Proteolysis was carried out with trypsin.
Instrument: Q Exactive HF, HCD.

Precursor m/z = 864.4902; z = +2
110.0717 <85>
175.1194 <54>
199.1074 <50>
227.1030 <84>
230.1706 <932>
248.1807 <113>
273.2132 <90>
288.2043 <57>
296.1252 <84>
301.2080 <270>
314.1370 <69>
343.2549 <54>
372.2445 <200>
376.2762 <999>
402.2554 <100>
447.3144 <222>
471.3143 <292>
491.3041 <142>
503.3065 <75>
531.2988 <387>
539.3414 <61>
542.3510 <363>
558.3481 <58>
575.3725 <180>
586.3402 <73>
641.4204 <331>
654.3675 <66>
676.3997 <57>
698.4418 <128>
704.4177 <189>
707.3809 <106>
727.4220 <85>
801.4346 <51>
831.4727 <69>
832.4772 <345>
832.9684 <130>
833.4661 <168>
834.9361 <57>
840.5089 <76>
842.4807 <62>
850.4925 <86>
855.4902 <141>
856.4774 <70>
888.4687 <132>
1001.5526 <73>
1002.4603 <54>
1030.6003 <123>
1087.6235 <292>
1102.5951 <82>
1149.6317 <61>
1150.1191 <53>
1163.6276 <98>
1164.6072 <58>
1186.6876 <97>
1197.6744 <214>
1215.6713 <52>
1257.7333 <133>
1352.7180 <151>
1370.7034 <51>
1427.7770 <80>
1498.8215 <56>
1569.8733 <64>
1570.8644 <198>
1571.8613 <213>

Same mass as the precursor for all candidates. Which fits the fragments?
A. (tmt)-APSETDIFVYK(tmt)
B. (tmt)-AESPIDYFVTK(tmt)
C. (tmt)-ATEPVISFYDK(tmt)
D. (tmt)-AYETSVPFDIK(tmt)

Choice C, (tmt)-ATEPVISFYDK(tmt).

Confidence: 99%
Ion assignments: 230.1706 intact tag | 273.2132 a1 | 301.2080 b1 | 376.2762 y1 | 402.2554 b2 | 491.3041 y2 | 503.3065 a3 | 531.2988 b3 | 654.3675 y3 | 727.4220 b5 | 801.4346 y4 | 840.5089 b6 | 888.4687 y5 | 1001.5526 y6 | 1197.6744 y8 | 1427.7770 y10
Likely interfering peptide: (tmt)-AAVAVGPLLSEDK(tmt) [z=2] - 372.2445 b2 | 471.3143 b3 | 542.3510 b4 | 641.4204 b5 | 698.4418 b6 | 707.3809 y4 | 1030.6003 y7 | 1087.6235 y8 | 1186.6876 y9 | 1257.7333 y10